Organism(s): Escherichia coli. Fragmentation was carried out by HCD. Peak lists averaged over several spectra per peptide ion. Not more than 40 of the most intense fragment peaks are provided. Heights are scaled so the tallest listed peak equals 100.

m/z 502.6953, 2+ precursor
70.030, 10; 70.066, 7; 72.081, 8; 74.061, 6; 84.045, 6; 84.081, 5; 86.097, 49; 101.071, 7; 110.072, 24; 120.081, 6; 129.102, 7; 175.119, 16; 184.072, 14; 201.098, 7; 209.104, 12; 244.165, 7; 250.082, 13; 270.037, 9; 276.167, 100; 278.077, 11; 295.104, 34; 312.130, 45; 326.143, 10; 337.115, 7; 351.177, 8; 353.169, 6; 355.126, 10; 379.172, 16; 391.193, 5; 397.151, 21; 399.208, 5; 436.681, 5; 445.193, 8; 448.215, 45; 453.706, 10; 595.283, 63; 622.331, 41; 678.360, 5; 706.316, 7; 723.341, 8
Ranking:
1. S[Phospho]NQFGDTR, high
Matched intensity: 50%; Protein match: Protein ElaB (elaB, P0AEH5); Protein positions: 2-9; Order not fixed by the main ion series: S1-N2
Matched peaks: 74.061: imm. T, 84.045: imm. Q-NH3, 101.071: imm. Q, 120.081: imm. F, 175.119: y1, 184.072: b2-H3PO4, 276.167: y2, 312.130: b3-H3PO4, 353.169: y6-H2O(2+), 391.193: y3, 448.215: y4, 453.706: precursor-H3PO4(2+), 595.283: y5, 706.316: y6-NH3, 723.341: y6